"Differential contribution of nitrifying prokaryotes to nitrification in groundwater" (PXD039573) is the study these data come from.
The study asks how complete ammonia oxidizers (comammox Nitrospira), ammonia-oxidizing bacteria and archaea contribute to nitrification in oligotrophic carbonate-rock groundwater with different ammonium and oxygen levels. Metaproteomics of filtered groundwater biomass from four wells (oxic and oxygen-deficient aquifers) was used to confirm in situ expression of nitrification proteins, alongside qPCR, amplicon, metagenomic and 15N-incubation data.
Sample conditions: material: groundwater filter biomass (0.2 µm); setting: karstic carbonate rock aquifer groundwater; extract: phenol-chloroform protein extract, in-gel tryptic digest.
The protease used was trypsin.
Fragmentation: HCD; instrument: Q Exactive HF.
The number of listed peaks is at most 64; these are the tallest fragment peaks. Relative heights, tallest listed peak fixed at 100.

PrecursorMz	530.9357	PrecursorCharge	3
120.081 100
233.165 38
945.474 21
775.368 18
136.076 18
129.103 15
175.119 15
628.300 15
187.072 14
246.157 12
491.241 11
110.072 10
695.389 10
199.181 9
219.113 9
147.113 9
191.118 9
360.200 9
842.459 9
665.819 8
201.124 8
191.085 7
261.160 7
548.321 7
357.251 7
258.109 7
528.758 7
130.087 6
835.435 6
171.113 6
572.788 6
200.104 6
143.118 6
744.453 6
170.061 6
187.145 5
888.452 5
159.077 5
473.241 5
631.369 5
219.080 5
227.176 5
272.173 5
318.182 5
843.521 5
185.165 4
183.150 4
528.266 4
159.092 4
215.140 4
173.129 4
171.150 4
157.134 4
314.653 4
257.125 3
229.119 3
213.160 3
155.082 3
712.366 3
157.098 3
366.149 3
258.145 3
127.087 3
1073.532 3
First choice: FLGEAQGLFHMGQR
Estimated probability: 0.99
Molecular formula: C71H107N21O19S; Monoisotopic mass: 1589.7773 Da; Precursor mass error: +5.0 ppm; Cleavages seen: 11 of 13; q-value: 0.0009
Ion assignments:
| m/z | ion |
|---|---|
| 175.119 | y1+ +R |
| 360.200 | y3+ +GQ |
| 491.241 | y4+ +M |
| 628.300 | y5+ +H |
| 314.653 | y5++ |
| 775.368 | y6+ +F |
| 888.452 | y7+ +L |
| 945.474 | y8+ +G |
| 473.241 | y8++ |
| 1073.532 | y9+ +Q |
| 572.788 | y10++ +A |
| 665.819 | y12++ +GE |
| 261.160 | b2+ +FL |
| 318.182 | b3+ +G |
| 528.758 | y9-NH3++ |
| 233.165 | a2+ |
| 143.118 | int(LG-CO) |
| 159.077 | int(GE-CO) |
| 171.113 | int(LG) |
| 187.072 | int(GE) |
| 200.104 | int(AQ) |
| 257.125 | int(AQG) |
| 258.109 | int(GEA) |
| 110.072 | H immonium |
| 120.081 | F immonium |